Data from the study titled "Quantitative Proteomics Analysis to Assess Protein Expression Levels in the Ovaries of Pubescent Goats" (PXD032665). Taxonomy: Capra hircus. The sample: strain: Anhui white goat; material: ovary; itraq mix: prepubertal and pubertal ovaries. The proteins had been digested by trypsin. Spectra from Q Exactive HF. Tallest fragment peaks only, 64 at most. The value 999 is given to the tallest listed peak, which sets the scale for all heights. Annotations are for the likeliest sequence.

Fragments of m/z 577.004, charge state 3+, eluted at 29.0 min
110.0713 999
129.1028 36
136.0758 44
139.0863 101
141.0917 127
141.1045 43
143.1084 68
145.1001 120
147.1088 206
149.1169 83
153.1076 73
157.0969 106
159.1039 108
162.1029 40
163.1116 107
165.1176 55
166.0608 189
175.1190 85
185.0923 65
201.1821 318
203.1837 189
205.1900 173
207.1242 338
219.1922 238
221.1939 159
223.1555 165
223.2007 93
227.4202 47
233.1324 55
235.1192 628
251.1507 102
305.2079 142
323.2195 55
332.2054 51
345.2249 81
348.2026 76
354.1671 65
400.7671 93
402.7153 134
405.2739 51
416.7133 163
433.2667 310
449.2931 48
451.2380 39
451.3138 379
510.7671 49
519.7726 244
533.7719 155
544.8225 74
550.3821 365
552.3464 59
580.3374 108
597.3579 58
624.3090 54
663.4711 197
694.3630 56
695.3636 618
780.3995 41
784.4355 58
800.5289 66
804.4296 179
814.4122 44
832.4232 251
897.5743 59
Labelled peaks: 451.3138 y1, 550.3821 y2, 663.4711 y3, 800.5289 y4, 400.7671 y4(2+), 897.5743 y5, 449.2931 y5(2+), 433.2667 b1, 580.3374 b2, 695.3636 b3, 832.4232 b4, 416.7133 b4(2+), 533.7719 b6(2+), 814.4122 b4-H2O, 405.2739 a1, 552.3464 a2, 804.4296 a4, 207.1242 int HP-CO, 223.1555 int HI-CO, 235.1192 int HP, 251.1507 int HI, 348.2026 int PHI, 110.0713 immonium H
ID: (+304.21)-QFDHPHIVK(+304.21) [very high, 99%]
Modified residues: an iTRAQ 8-plex tag on the N-terminus and an iTRAQ 8-plex tag on K9
Share of listed intensity explained: 57%
Bonds covered: 8 of 8
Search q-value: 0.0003